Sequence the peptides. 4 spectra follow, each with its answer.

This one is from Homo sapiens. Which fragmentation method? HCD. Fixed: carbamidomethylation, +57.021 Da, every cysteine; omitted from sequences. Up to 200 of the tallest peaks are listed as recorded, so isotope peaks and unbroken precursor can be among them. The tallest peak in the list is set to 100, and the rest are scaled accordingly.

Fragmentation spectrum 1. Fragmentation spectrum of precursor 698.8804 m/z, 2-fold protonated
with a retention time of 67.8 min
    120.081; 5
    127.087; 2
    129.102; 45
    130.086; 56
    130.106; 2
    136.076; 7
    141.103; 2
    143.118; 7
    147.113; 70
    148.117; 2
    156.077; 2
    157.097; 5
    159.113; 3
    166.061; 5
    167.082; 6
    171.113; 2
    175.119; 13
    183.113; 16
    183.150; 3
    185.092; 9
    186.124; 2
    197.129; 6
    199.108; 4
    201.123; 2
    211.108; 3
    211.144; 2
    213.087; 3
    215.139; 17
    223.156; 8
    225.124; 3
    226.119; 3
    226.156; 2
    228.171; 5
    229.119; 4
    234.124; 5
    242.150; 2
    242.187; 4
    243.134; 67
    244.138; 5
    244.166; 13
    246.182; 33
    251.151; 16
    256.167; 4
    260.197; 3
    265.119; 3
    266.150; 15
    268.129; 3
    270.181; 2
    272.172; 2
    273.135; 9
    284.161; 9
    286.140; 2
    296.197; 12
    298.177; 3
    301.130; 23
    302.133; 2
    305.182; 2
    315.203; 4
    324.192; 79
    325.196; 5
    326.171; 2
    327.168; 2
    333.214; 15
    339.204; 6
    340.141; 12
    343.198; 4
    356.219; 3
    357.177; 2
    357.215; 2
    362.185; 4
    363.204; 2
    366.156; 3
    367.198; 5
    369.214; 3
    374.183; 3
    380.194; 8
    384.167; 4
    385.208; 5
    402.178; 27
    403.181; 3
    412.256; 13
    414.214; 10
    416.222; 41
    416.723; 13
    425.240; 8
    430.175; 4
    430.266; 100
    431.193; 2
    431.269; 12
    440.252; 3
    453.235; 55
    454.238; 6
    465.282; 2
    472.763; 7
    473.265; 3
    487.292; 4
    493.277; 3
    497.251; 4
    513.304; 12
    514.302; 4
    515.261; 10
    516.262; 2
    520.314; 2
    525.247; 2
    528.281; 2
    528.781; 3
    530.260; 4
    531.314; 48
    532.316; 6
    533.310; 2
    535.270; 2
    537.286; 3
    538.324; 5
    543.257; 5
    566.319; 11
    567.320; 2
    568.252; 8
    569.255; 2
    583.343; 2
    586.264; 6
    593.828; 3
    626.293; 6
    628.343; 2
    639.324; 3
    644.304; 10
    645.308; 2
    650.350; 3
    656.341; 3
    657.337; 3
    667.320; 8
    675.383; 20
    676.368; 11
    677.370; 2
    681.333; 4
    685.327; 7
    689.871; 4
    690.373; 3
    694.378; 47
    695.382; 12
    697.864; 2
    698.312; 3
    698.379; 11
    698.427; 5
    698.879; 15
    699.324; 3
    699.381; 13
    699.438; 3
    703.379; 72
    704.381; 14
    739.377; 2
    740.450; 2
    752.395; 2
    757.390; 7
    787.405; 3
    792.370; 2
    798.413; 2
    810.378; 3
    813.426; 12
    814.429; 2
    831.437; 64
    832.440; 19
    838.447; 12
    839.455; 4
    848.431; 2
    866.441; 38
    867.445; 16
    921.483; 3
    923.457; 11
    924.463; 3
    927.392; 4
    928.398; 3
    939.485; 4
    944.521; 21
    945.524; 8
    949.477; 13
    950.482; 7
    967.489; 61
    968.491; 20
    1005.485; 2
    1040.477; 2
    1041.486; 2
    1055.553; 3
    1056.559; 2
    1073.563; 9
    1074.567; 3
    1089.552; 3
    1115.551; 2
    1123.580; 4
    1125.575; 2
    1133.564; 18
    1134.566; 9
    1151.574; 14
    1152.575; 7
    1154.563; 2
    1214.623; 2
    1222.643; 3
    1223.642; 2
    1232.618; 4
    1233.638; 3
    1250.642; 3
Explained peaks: 147.113 (y1 +K) | 246.182 (y2 +V) | 333.214 (y3 +S) | 430.266 (y4 +P) | 531.314 (y5 +T) | 694.378 (y6 +Y) | 831.437 (y7 +H) | 416.222 (y7^2) | 944.521 (y8 +I) | 472.763 (y8^2) | 1073.563 (y9 +E) | 537.286 (y9^2) | 593.828 (y10^2 +L) | 211.108 (b2 +[Gln->pyro-Glu]-QV) | 324.192 (b3 +L) | 453.235 (b4 +E) | 566.319 (b5 +I) | 703.379 (b6 +H) | 866.441 (b7 +Y) | 967.489 (b8 +T) | 1151.574 (b10 +PS) | 1250.642 (b11 +V) | 129.102 (y1-H2O) | 130.086 (y1-NH3) | 228.171 (y2-H2O) | 315.203 (y3-H2O) | 412.256 (y4-H2O) | 513.304 (y5-H2O) | 676.368 (y6-H2O) | 813.426 (y7-H2O) | 1055.553 (y9-H2O) | 528.281 (y9-H2O^2) | 848.431 (b7-H2O) | 949.477 (b8-H2O) | 1133.564 (b10-H2O) | 183.113 (a2) | 296.197 (a3) | 425.240 (a4) | 538.324 (a5) | 675.383 (a6) | 838.447 (a7) | 1123.580 (a10) | 1222.643 (a11) | 689.871 (parent-H2O^2) | 698.879 (parent^2) | 157.097 (int PS-CO) | 167.082 (int PS-H2O) | 171.113 (int TP-CO) | 185.092 (int PS) | 199.108 (int TP) | 215.139 (int LE-CO) | 223.156 (int IH-CO) | 225.124 (int LE-H2O) | 243.134 (int LE) | 251.151 (int IH) | 265.119 (int YT) | 266.150 (int PSV-H2O) | 268.129 (int TPS-H2O) | 273.135 (int HY-CO) | 284.161 (int PSV) | 286.140 (int TPS) | 301.130 (int HY) | 356.219 (int LEI) | 362.185 (int EIH-H2O) | 380.194 (int EIH) | 384.167 (int HYT-H2O) | 385.208 (int TPSV) | 402.178 (int HYT) | 414.214 (int IHY) | 493.277 (int LEIH) | 515.261 (int IHYT) | 543.257 (int EIHY) | 136.076 (Y immonium) | 130.106 (y1-H2O iso1) | 148.117 (y1 iso1) | 244.138 (int LE iso1) | 302.133 (int HY iso1) | 325.196 (b3 iso1) | 403.181 (int HYT iso1) | 416.723 (y7^2 iso1) | 431.269 (y4 iso1) | 454.238 (b4 iso1) | 473.265 (y8^2 iso1) | 516.262 (int IHYT iso1) | 528.781 (y9-H2O^2 iso1) | 532.316 (y5 iso1) | 567.320 (b5 iso1) | 677.370 (y6-H2O iso1) | 690.373 (parent-H2O^2 iso1) | 695.382 (y6 iso1) | 699.381 (parent^2 iso1) | 704.381 (b6 iso1) | 814.429 (y7-H2O iso1) | 832.440 (y7 iso1) | 839.455 (a7 iso1) | 867.445 (b7 iso1) | 945.524 (y8 iso1) | 950.482 (b8-H2O iso1) | 968.491 (b8 iso1) | 1056.559 (y9-H2O iso1) | 1074.567 (y9 iso1) | 1134.566 (b10-H2O iso1) | 1152.575 (b10 iso1) | 1223.642 (a11 iso1)
Peptide call: [Gln->pyro-Glu]-QVLEIHYTPSVK (near certain)
Elemental formula: C65H101N15O19
Matched intensity: 82%
Bond coverage: 10 of 11

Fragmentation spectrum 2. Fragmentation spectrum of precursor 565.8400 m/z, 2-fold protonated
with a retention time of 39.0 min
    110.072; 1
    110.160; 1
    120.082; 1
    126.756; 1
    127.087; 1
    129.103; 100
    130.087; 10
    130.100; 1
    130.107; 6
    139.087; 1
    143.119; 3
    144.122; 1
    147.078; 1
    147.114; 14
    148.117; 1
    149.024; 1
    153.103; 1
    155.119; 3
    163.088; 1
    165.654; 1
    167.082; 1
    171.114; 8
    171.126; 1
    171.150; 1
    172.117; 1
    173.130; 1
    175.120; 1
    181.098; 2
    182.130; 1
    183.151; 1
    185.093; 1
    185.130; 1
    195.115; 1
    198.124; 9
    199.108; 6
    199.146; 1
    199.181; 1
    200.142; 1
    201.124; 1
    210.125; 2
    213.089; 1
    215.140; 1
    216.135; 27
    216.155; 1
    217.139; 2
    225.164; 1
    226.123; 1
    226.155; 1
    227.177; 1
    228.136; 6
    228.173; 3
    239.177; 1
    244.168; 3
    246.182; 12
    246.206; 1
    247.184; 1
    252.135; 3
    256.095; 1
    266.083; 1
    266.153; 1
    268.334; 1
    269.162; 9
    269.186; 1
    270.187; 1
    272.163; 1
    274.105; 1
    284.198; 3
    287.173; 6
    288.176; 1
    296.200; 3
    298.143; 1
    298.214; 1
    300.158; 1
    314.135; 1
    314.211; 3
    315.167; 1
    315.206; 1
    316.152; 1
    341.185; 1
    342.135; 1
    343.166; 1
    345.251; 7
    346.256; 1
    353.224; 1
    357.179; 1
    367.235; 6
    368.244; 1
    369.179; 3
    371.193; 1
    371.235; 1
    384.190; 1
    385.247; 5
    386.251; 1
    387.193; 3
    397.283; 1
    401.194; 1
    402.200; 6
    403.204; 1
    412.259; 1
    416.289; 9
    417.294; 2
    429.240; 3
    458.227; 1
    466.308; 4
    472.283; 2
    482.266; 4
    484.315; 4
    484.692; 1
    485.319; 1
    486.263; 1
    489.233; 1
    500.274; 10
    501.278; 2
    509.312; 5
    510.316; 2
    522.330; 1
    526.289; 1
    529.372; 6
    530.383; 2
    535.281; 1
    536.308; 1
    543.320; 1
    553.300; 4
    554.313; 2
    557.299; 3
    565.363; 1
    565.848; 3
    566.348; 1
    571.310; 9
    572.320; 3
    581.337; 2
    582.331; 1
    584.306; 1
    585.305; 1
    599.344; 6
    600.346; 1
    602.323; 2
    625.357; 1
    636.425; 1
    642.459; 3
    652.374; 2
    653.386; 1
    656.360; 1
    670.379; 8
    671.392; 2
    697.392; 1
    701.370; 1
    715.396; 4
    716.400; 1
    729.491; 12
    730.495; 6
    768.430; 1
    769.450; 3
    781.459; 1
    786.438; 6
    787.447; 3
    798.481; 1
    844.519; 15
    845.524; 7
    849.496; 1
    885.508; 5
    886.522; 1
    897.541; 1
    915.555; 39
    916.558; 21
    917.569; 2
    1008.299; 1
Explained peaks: 147.114 (y1 +K) | 246.182 (y2 +V) | 345.251 (y3 +V) | 416.289 (y4 +A) | 529.372 (y5 +L) | 642.459 (y6 +L) | 729.491 (y7 +S) | 844.519 (y8 +D) | 915.555 (y9 +A) | 522.330 (y10^2 +K) | 216.135 (b2 +SK) | 287.173 (b3 +A) | 402.200 (b4 +D) | 489.233 (b5 +S) | 602.323 (b6 +L) | 715.396 (b7 +L) | 786.438 (b8 +A) | 885.508 (b9 +V) | 129.103 (y1-H2O) | 130.087 (y1-NH3) | 228.173 (y2-H2O) | 897.541 (y9-H2O) | 198.124 (b2-H2O) | 199.108 (b2-NH3) | 269.162 (b3-H2O) | 384.190 (b4-H2O) | 584.306 (b6-H2O) | 697.392 (b7-H2O) | 768.430 (b8-H2O) | 565.848 (parent^2) | 143.119 (int AV-CO) | 171.114 (int AV) | 171.150 (int VV-CO) | 173.130 (int SL-CO) | 185.130 (int LA) | 199.146 (int VV) | 199.181 (int LL-CO) | 200.142 (int KA) | 201.124 (int SL) | 227.177 (int LL) | 256.095 (int ADS-H2O) | 274.105 (int ADS) | 284.198 (int LAV) | 296.200 (int SLL-H2O) | 298.143 (int DSL-H2O) | 298.214 (int LLA) | 314.211 (int SLL) | 315.167 (int KAD) | 316.152 (int DSL) | 385.247 (int SLLA) | 397.283 (int LLAV) | 429.240 (int DSLL) | 130.107 (y1-H2O iso1) | 144.122 (int AV-CO iso1) | 148.117 (y1 iso1) | 172.117 (int AV iso1) | 217.139 (b2 iso1) | 247.184 (y2 iso1) | 288.176 (b3 iso1) | 346.256 (y3 iso1) | 386.251 (int SLLA iso1) | 403.204 (b4 iso1) | 417.294 (y4 iso1) | 566.348 (parent^2 iso1) | 716.400 (b7 iso1) | 730.495 (y7 iso1) | 787.447 (b8 iso1) | 845.524 (y8 iso1) | 916.558 (y9 iso1) | 917.569 (y9 iso2)
Peptide call: SKADSLLAVVK (very likely)
Elemental formula: C50H91N13O16
Matched intensity: 73%
Bond coverage: 10 of 10

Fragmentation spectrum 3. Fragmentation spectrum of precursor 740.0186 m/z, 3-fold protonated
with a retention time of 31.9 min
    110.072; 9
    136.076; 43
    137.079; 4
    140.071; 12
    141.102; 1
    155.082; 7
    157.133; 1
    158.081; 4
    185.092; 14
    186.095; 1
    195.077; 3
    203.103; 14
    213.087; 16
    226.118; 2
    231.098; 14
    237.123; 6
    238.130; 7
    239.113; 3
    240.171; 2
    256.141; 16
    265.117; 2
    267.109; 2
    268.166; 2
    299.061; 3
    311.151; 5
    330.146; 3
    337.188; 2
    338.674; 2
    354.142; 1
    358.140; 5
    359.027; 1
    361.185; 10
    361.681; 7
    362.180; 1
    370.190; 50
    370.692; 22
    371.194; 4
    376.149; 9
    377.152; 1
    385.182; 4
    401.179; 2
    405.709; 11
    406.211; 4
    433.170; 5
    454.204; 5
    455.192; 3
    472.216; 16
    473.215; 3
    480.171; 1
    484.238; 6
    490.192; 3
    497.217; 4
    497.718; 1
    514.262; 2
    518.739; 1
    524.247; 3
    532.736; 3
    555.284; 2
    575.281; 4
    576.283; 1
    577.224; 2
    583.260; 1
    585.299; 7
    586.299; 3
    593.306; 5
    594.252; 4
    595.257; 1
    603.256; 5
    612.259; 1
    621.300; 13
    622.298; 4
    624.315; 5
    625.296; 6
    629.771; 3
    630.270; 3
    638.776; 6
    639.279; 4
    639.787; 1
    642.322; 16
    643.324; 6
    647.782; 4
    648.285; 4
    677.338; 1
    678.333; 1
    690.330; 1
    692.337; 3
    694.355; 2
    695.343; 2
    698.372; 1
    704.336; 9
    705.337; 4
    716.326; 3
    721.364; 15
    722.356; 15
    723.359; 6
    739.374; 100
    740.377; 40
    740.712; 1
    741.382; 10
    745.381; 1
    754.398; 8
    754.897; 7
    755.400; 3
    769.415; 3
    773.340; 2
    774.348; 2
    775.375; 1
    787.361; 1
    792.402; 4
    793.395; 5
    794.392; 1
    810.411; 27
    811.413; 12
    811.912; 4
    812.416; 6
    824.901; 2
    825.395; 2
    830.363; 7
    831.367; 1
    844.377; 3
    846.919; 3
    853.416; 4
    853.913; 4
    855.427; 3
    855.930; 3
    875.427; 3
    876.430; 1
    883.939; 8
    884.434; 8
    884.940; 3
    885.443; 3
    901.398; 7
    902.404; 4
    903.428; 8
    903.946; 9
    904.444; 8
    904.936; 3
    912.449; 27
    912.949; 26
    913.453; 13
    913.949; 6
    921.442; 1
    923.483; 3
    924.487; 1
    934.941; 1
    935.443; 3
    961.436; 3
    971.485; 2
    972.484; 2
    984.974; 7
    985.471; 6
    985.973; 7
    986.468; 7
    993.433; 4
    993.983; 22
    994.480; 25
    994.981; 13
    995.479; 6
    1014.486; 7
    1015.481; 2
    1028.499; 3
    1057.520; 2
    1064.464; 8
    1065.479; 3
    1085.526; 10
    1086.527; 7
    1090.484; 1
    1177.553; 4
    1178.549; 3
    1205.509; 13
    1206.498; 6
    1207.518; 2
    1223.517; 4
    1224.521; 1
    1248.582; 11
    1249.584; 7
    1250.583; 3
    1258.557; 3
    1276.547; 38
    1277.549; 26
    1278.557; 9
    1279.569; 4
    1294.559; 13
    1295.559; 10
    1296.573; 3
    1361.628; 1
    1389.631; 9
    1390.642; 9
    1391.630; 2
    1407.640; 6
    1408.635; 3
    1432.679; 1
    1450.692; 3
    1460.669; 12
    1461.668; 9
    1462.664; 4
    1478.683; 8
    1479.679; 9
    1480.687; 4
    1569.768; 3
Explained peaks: 231.098 (b2 +ET) | 1223.517 (b11) | 612.259 (b11^2) | 1294.559 (b12 +A) | 647.782 (b12^2) | 1407.640 (b13 +I) | 1478.683 (b14 +A) | 239.113 (y2-H2O) | 455.192 (y4-H2O) | 625.296 (y6-H2O) | 722.356 (y7-H2O) | 361.681 (y7-H2O^2) | 846.919 (y16-H2O^2) | 875.427 (y17-H2O^2) | 903.946 (y18-H2O^2) | 213.087 (b2-H2O) | 376.149 (b3-H2O) | 433.170 (b4-H2O) | 490.192 (b5-H2O) | 577.224 (b6-H2O) | 961.436 (b9-H2O) | 1090.484 (b10-H2O) | 1205.509 (b11-H2O) | 1206.498 (b11-NH3) | 603.256 (b11-H2O^2) | 1276.547 (b12-H2O) | 638.776 (b12-H2O^2) | 1389.631 (b13-H2O) | 1460.669 (b14-H2O) | 203.103 (a2) | 1450.692 (a14) | 226.118 (int APG) | 268.166 (int PGI) | 354.142 (int SEH) | 371.194 (int DAIA) | 401.179 (int RED) | 472.216 (int REDA) | 484.238 (int PGISE) | 514.262 (int DLRE) | 621.300 (int PGISEH) | 110.072 (H immonium) | 136.076 (Y immonium) | 137.079 (Y immonium iso1) | 362.180 (y7-H2O^2 iso1) | 377.152 (b3-H2O iso1) | 473.215 (int REDA iso1) | 622.298 (int PGISEH iso1) | 639.279 (b12-H2O^2 iso1) | 648.285 (b12^2 iso1) | 723.359 (y7-H2O iso1) | 904.444 (y18-H2O^2 iso1) | 1224.521 (b11 iso1) | 1277.549 (b12-H2O iso1) | 1278.557 (b12-H2O iso2) | 1279.569 (b12-H2O iso3) | 1295.559 (b12 iso1) | 1390.642 (b13-H2O iso1) | 1408.635 (b13 iso1) | 1461.668 (b14-H2O iso1) | 1462.664 (b14-H2O iso2) | 1479.679 (b14 iso1) | 1480.687 (b14 iso2)
Peptide call: ETYGGSDLREDAIAPGISEHT (very likely)
Elemental formula: C93H144N26O37
Matched intensity: 34%
Bond coverage: 5 of 20

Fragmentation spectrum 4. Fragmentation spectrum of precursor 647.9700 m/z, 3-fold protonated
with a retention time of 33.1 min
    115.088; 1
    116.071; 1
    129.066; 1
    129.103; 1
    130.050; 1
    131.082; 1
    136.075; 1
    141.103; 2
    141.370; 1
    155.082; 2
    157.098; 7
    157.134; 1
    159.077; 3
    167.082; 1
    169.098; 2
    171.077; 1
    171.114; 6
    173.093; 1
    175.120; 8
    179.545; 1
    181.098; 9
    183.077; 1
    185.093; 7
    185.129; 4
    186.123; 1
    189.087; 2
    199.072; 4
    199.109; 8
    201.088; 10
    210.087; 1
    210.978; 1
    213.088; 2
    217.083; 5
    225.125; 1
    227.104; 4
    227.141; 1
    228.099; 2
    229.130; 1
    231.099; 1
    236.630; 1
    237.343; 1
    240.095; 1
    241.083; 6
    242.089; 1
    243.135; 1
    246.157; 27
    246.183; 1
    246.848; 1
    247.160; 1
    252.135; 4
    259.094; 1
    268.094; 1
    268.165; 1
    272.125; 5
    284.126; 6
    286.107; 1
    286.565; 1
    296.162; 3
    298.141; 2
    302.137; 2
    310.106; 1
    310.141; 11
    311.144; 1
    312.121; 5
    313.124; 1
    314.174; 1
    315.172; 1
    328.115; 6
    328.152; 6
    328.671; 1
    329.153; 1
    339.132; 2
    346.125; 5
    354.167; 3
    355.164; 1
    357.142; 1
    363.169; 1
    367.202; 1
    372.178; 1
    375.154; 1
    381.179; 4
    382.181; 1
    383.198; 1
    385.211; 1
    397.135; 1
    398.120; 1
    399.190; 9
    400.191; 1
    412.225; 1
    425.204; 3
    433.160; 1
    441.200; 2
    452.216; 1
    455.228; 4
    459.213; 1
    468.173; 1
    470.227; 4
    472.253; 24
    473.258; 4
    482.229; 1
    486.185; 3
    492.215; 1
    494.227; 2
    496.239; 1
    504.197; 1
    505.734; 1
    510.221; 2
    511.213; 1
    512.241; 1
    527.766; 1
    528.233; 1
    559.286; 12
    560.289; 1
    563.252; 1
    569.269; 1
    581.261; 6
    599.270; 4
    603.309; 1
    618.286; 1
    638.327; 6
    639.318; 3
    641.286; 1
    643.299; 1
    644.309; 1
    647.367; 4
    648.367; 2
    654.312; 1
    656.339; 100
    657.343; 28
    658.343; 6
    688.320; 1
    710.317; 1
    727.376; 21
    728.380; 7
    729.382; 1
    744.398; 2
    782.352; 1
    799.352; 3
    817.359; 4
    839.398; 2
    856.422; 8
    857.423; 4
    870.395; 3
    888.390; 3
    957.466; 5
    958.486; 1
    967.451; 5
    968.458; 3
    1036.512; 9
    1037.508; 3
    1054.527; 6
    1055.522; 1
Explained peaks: 175.120 (y1 +R) | 246.157 (y2 +A) | 472.253 (y4 +PE) | 236.630 (y4^2) | 559.286 (y5 +S) | 656.339 (y6 +P) | 328.671 (y6^2) | 727.376 (y7 +A) | 856.422 (y8 +E) | 957.466 (y9 +T) | 1054.527 (y10 +P) | 527.766 (y10^2) | 159.077 (b2 +AS) | 375.154 (b4 +SE) | 504.197 (b5 +E) | 688.320 (b7 +LA) | 817.359 (b8 +E) | 888.390 (b9 +A) | 229.130 (y2-NH3) | 455.228 (y4-NH3) | 638.327 (y6-H2O) | 639.318 (y6-NH3) | 839.398 (y8-NH3) | 470.227 (y9-H2O^2) | 1036.512 (y10-H2O) | 654.312 (y13-H2O^2) | 228.099 (b3-H2O) | 357.142 (b4-H2O) | 486.185 (b5-H2O) | 599.270 (b6-H2O) | 799.352 (b8-H2O) | 870.395 (b9-H2O) | 967.451 (b10-H2O) | 131.082 (a2) | 141.103 (int AP-CO) | 157.098 (int PS-CO) | 157.134 (int LA-CO) | 167.082 (int PS-H2O) | 169.098 (int AP) | 171.114 (int PT-CO) | 173.093 (int AE-CO) | 181.098 (int PT-H2O) | 183.077 (int AE-H2O) | 185.093 (int PS) | 185.129 (int LA) | 189.087 (int SE-CO) | 199.072 (int SE-H2O) | 199.109 (int PT) | 201.088 (int AE) | 213.088 (int TE-H2O) | 217.083 (int SE) | 225.125 (int EL-H2O) | 227.104 (int PE) | 231.099 (int TE) | 241.083 (int EE-H2O) | 243.135 (int EL) | 259.094 (int EE) | 272.125 (int AEA) | 284.126 (int TEA-H2O) | 296.162 (int ELA-H2O) | 298.141 (int EAP) | 302.137 (int TEA) | 310.141 (int PTE-H2O) | 314.174 (int ELA) | 328.115 (int SEE-H2O) | 328.152 (int PTE) | 346.125 (int SEE) | 354.167 (int EEL-H2O) | 372.178 (int EEL) | 385.211 (int LAEA) | 399.190 (int EAPT) | 433.160 (int SSEE) | 459.213 (int SEEL) | 482.229 (int PSPEA) | 496.239 (int PTEAP) | 242.089 (int EE-H2O iso1) | 247.160 (y2 iso1) | 311.144 (int PTE-H2O iso1) | 329.153 (int PTE iso1) | 400.191 (int EAPT iso1) | 473.258 (y4 iso1) | 560.289 (y5 iso1) | 657.343 (y6 iso1) | 658.343 (y6 iso2) | 728.380 (y7 iso1) | 729.382 (y7 iso2) | 857.423 (y8 iso1) | 968.458 (b10-H2O iso1) | 1037.508 (y10-H2O iso1) | 1055.522 (y10 iso1)
Peptide call: ASSEELAEAPTEAPSPEAR (very likely)
Elemental formula: C80H128N22O34
Matched intensity: 85%
Bond coverage: 14 of 18